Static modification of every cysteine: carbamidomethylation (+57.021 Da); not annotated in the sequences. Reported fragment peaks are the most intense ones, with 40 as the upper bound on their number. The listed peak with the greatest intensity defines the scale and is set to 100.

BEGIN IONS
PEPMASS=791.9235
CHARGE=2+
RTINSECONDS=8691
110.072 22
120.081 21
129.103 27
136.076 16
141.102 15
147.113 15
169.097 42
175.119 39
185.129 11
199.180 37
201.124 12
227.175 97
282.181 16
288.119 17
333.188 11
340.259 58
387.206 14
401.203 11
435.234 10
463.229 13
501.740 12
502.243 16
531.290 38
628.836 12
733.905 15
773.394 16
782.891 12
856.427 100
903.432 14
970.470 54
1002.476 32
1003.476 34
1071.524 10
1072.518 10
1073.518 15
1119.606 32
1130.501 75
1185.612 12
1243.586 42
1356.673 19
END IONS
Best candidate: LLLICNPNNPTGTR - tentative, 50%; or ILLICNPNNPTGTR - tentative, 50%
These differ only by I and L, which have the same mass.
Ion assignments under the best match: 175.119 y1 +R; 333.188 y3 +GT; 531.290 y5 +PT; 856.427 y8 +PNN; 970.470 y9 +N; 1130.501 y10 +C; 1243.586 y11 +I; 1356.673 y12 +L; 227.175 b2 +LL; 340.259 b3 +L; 199.180 a2; 387.206 int LIC

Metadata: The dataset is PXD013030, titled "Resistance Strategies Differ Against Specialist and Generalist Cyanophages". Conditions of this sample: organism: Synechococcus; treatment: cyanophage infection. Protease: trypsin. MS2 spectra: HCD, acquired on Q Exactive.